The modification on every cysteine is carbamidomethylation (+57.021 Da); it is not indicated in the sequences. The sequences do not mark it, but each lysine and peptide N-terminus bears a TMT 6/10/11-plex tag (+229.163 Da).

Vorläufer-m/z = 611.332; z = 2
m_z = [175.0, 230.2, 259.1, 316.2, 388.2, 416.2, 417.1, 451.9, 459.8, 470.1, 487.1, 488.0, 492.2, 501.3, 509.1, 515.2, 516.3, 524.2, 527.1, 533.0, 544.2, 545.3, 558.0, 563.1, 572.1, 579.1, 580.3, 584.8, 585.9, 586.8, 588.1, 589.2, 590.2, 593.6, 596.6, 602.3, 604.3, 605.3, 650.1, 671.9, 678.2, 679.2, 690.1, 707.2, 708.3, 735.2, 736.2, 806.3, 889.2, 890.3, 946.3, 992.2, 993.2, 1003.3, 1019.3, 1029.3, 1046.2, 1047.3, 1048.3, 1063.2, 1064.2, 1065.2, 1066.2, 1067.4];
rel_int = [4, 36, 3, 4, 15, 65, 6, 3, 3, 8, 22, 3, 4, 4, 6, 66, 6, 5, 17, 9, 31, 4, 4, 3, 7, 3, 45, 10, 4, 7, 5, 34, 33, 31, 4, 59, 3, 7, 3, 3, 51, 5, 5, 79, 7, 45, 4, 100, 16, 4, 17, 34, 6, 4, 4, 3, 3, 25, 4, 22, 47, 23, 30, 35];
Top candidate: WVYGPGGTR
Conf.: almost certain
Formula: C54[13C]4H85N14[15N]O14
Theoretical neutral mass: 1220.6505 Da
Intensity explained: 57%
Backbone bonds with an ion: 7 of 8
Organism: Mus musculus
Order taken from the database: P5-G6
Fragment ions:
y1: 175.0
y6: 544.2
y7: 707.2
y8: 806.3
b1: 416.2
b2: 515.2
b3: 678.2
b4: 735.2
b6: 889.2
b7: 946.3
b8: 1047.3
y5-NH3: 470.1
y6-NH3: 527.1
y7-NH3: 690.1
a1: 388.2
a3: 650.1
y5 or a2: 487.1
precursor-H2O 2+: 602.3
b1 M+1: 417.1
b2 M+1: 516.3
y6 M+1: 545.3
b3 M+1: 679.2
y7 M+1: 708.3
b4 M+1: 736.2
b6 M+1: 890.3
b8 M+1: 1048.3

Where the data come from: The material is from Mus musculus. The proteins underwent trypsin digestion. The technique used to fragment the peptides was CID. The fragment scans are low resolution (about ±0.5 m/z).